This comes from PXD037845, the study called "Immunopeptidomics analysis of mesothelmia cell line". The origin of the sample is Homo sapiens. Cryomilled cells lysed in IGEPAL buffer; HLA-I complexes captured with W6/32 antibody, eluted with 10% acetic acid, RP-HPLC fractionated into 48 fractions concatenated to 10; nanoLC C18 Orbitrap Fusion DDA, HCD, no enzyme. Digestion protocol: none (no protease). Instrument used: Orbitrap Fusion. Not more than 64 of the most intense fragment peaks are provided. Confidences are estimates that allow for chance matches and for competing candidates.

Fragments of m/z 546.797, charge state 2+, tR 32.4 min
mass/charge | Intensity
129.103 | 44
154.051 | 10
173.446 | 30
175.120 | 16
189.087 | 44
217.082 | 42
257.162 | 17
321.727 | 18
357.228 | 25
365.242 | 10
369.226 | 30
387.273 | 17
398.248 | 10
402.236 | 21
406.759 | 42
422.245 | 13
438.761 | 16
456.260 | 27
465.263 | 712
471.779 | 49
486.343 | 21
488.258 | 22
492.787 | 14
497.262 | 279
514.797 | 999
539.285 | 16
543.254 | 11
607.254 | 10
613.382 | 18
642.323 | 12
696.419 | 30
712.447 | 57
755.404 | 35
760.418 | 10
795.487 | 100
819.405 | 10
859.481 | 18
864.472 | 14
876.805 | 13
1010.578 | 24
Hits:
- SEM(+15.99)SRVIRV 0.90
Modified residues: oxidation on M3
Molecular formula: C44H81N15O15S
Calculated mass: 1091.5757 Da
Intensity explained: 48%
Cleavages seen: 7 of 8
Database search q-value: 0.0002
Protein match: Kinesin-like protein KIF20B (KIF20B, Q96Q89)
Location: 365-373
Neutral mass: 1091.579 Da
Order not fixed by the main ion series: S1-E2
Interpreted peaks:
precursor-64^2+: 514.80
y6-17: 712.45
a2: 189.09
y7-64^2+: 406.76
b2: 217.08
b7-64: 755.40
b8^2+: 488.26
y4: 486.34
y5^2+: 321.73
y7-17: 859.48
y3: 387.27
y2-17: 257.16
y7^2+: 438.76
b6-64: 642.32
b5-64: 543.25
y6^2+: 365.24
b7: 819.41
b5: 607.25